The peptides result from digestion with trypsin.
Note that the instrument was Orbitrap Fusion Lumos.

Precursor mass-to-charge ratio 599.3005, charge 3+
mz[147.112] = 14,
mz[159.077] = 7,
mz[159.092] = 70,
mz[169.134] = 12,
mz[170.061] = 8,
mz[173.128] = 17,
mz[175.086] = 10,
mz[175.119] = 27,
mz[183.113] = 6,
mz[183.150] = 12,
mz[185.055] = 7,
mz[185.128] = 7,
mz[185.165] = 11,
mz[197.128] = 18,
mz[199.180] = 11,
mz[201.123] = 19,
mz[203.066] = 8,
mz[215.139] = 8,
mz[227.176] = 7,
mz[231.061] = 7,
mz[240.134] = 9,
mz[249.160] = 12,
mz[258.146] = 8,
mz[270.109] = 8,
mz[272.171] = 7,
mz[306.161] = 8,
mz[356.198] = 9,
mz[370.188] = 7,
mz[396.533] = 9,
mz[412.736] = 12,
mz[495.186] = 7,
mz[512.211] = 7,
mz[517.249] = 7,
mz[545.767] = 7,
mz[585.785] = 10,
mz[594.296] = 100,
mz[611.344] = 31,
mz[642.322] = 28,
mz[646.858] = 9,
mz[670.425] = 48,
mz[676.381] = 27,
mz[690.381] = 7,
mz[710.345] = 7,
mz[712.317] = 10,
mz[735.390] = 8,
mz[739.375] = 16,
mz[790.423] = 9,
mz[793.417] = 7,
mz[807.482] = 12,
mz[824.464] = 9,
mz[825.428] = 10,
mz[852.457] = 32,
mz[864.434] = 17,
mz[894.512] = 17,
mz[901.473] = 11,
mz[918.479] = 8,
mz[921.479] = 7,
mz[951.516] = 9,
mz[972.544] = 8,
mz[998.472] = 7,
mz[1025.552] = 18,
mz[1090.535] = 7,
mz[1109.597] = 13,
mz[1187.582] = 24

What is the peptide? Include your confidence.
DDWSAPVMSHPLLATR (confident)

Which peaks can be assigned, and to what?
immonium W (159.092) | y1 (175.119) | a2 (203.066) | b2 (231.061) | y11^2 (611.344) | y12^2 (646.858) | y6 (670.425) | y13^2 (690.381) | y7 (807.482) | y8 (894.512) | y9 (1025.552)